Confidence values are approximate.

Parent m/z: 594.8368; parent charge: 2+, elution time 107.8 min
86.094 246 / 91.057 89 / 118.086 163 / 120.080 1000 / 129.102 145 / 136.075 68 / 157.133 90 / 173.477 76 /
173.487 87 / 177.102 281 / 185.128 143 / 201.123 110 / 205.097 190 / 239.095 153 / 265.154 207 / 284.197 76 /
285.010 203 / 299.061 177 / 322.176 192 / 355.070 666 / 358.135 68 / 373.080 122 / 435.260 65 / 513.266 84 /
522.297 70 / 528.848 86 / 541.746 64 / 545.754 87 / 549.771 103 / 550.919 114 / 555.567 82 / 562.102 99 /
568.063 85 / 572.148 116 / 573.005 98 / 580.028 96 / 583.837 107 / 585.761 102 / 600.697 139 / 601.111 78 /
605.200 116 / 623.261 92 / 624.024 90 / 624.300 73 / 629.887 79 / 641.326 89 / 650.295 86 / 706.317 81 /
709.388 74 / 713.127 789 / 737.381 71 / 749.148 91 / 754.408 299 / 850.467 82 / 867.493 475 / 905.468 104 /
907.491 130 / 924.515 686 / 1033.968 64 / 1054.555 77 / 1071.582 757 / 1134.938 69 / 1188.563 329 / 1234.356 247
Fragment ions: 118.09 (y1), 265.15 (y2), 322.18 (y3), 435.26 (y4), 905.47 (y8), 185.13 (b2), 284.20 (b3), 513.27 (b5), 641.33 (b6), 754.41 (b7), 867.49 (b8), 924.52 (b9), 1071.58 (b10), 624.30 (b6-NH3), 737.38 (b7-NH3), 850.47 (b8-NH3), 907.49 (b9-NH3), 1054.56 (b10-NH3), 157.13 (a2), 177.10 (int. GF-CO), 205.10 (int. GF), 358.14 (int. NDQ), 86.09 (imm L/I), 120.08 (imm F)
Candidate peptides:
1. ALVNDQLLGFV, probability 99%
Calculated monoisotopic mass: 1187.6550 Da
Matched intensity: 50%
Cleavages seen: 8 of 10
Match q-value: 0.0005
Taxon: Homo sapiens
Measured neutral mass: 1187.659 Da
Stretches of unproven order: A1-L2, N4-D5

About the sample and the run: Organism: Homo sapiens. The sample: run type: fraction series; strain: SK-N-MC expressing HLA-A*02:01; material: cells; health: Ewing sarcoma; treatment: untreated; extract: HLA class I peptides (bb7.2 immunoprecipitation); fraction: 9. These are peptides measured without any protease digest. The peptides were measured on Orbitrap Fusion.